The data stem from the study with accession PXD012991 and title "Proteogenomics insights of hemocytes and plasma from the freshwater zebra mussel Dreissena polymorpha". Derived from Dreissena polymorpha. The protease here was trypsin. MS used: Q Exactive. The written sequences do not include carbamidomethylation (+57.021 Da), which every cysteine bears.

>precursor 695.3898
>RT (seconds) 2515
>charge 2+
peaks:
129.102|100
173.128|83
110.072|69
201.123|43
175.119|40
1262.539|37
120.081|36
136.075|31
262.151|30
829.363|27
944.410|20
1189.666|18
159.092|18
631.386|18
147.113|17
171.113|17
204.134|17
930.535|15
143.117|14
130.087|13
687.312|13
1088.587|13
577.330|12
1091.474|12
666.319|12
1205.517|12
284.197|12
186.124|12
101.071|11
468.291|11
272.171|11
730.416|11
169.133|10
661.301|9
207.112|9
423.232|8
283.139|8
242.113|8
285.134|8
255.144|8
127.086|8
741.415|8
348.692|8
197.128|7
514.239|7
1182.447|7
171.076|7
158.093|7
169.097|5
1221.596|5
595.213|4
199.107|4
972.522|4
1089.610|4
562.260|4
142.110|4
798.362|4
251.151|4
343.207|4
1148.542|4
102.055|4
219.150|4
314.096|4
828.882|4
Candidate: TVTSATVVYHLAK
Reliability: probable, 90%
Modifications: none | Monoisotopic mass: 1388.7664 Da | Share of listed intensity explained: 42% | Cleavages seen: 5 of 12 | From protein: Upf1 domain-containing protein (DPMN_112561, A0A9D4KFW3) | Protein positions: 480-492 | Species: Dreissena polymorpha | Neutral mass: 1388.765 Da | Residues the ladder does not order: T1-V2, T3-A5, T6-V7, V8-Y9, H10-A12
Fragment matches: 147.113 [y1], 468.291 [y4], 730.416 [y6], 930.535 [y8], 1189.666 [y11], 201.123 [b2], 129.102 [y1-18], 130.087 [y1-17], 741.415 [b8-18], 173.128 [a2], 110.072 [immonium H], 136.075 [immonium Y]
Apparently also in the isolation window: KGNFDYNEFTR, charge 2, m/z 695.82; its peaks: 175.119 [y1], 186.124 [b2], 423.232 [y3], 562.260 [b5], 666.319 [y5], 944.410 [y7], 1091.474 [y8], 1205.517 [y9], 1262.539 [y10]